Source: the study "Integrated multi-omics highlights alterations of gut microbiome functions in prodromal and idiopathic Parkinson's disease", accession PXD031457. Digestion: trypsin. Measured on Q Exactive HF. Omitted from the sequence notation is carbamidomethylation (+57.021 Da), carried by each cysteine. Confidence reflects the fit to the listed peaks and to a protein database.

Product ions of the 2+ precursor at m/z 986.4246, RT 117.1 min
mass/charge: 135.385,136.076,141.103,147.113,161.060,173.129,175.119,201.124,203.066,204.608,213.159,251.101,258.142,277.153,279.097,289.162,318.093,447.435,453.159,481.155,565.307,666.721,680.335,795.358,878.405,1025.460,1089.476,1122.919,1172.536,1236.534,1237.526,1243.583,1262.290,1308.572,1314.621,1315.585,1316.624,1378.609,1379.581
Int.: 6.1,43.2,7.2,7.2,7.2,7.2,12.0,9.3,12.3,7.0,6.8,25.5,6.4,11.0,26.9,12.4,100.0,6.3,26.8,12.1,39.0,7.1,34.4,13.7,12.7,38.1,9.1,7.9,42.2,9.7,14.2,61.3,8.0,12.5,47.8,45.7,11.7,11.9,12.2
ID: SDDYLAAFFM(ox)DDYIGGR - 99%
PTMs: oxidation on M10
Chemical formula: C88H122N20O30S
Calculated mass: 1970.8356 Da
Precursor error: -0.5 ppm
Share of listed intensity explained: 70%
Bonds covered: 11 of 16
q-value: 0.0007
Neutral mass: 1970.835 Da
Marked peaks:
| m/z | ion |
|---|---|
| 136.076 | immonium Y |
| 175.119 | y1 |
| 203.066 | b2 |
| 289.162 | y3 |
| 318.093 | b3 |
| 453.159 | a4 |
| 481.155 | b4 |
| 565.307 | y5 |
| 680.335 | y6 |
| 795.358 | y7 |
| 878.405 | y8-CH4SO |
| 1025.460 | y9-CH4SO |
| 1089.476 | y9 |
| 1172.536 | y10-CH4SO |
| 1236.534 | y10 |
| 1237.526 | y10 isotope |
| 1243.583 | y11-CH4SO |
| 1314.621 | y12-CH4SO |
| 1378.609 | y12 |